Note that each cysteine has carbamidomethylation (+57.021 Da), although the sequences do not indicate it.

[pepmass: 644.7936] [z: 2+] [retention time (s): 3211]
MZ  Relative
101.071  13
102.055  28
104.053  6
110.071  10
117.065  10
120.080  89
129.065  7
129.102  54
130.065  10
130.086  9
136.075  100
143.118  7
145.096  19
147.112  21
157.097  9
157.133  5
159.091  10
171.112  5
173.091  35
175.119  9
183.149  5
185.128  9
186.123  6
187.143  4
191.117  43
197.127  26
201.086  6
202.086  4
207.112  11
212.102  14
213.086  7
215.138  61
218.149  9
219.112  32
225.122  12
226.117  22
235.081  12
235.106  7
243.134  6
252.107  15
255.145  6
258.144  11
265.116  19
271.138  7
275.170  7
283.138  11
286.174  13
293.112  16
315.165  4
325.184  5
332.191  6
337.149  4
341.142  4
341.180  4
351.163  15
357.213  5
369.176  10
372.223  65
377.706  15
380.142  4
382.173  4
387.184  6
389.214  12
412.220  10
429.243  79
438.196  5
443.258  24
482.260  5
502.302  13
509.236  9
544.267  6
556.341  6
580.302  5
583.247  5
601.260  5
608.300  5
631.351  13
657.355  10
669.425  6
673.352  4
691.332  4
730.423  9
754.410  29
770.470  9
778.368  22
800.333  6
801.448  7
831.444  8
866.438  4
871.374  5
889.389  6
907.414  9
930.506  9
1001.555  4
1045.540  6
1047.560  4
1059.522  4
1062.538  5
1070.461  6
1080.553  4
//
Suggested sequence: FAYESFDPNAK
Probability: 99%
Other possibilities: -
PTMs: none | Precursor error: -3.5 ppm | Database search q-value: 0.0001 | Taxon: Nitrospira moscoviensis | Measured neutral mass: 1287.573 Da
Peak annotations: 136.075 = imm. Y, 120.080 = imm. F, 429.243 = y4, 129.102 = y1-H2O, 191.117 = a2, 219.112 = b2, 102.055 = imm. E, 778.368 = y7, 147.112 = y1, 283.138 = PNA internal, 412.220 = y4-NH3, 218.149 = y2, 130.086 = y1-NH3, 907.414 = y8, 1070.461 = y9, 332.191 = y3, 889.389 = y8-H2O, 544.267 = y5, 691.332 = y6, 380.142 = YES internal, 382.173 = b3, 315.165 = y3-NH3
Probable second peptide in the scan: EIGSMTILAPQK, charge 2, m/z 644.35; its peaks: 243.134 = b2, 275.170 = y2, 372.223 = y3, 387.184 = b4, 443.258 = y4, 556.341 = y5, 669.425 = y6, 770.470 = y7

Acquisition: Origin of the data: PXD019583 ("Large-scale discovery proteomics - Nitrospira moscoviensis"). Source species: Nitrospira moscoviensis. Conditions of this sample: run type: fraction series; strain: M-1; genome: NZ_CP011801.1; material: cells; medium: NOB mineral salts medium with nitrite; setting: membrane bioreactor, steady state; extract: soluble protein fraction, high pH reversed-phase fractionated; fraction: high pH fraction 4. Cleaved with trypsin. The spectra were recorded on Q Exactive.